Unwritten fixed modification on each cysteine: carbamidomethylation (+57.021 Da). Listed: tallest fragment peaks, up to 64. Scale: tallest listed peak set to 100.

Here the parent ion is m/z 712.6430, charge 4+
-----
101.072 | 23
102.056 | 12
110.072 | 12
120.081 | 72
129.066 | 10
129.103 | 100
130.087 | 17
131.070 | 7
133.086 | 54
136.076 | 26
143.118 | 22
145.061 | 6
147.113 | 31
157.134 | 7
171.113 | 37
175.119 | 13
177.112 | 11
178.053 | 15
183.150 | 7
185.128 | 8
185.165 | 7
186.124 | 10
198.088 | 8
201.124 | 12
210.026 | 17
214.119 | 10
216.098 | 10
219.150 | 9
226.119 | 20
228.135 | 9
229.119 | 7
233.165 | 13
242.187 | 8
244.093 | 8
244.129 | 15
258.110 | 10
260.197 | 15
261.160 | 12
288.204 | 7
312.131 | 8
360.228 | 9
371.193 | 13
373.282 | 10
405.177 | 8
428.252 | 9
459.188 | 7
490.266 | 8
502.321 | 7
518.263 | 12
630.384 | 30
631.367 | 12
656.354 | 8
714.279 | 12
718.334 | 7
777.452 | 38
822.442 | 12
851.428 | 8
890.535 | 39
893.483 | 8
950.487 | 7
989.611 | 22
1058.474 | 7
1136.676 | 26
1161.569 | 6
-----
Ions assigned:
- 147.11: y1 +K
- 260.20: y2 +L
- 373.28: y3 +I
- 502.32: y4 +E
- 630.38: y6 +GA
- 777.45: y7 +F
- 890.54: y8 +L
- 989.61: y9 +V
- 1136.68: y10 +F
- 171.11: b2 +LG
- 228.14: b3 +G
- 129.10: y1-H2O
- 130.09: y1-NH3
- 242.19: y2-H2O
- 143.12: a2
- 258.11: internal GAE
- 360.23: internal LFV
- 371.19: internal GAEI
- 405.18: internal FGAE
- 428.25: internal IKN[+0.9840]A
- 101.07: immonium Q
- 102.06: immonium E
- 120.08: immonium F
Peptide call: LGGSQEDQIKN[+0.9840]AIDKLFVLFGAEILK
Estimated confidence: possible
Close rivals: LGGSQEDQ[+0.9840]IKNAIDKLFVLFGAEILK (unlikely); LGGSQ[+0.9840]EDQIKNAIDKLFVLFGAEILK (unlikely)
Protein match: Transaldolase (TALDO1, P37837)
Protein positions: 72-97
Taxon: Homo sapiens
Observed mass: 2846.543 Da

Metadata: Organism: Homo sapiens. Sample conditions: material: peripheral blood mononuclear cells; treatment: inflammatory stimulation plus dexamethasone; extract: cytoplasmic proteins. Peptides were produced with trypsin as the protease. Frag. method: HCD.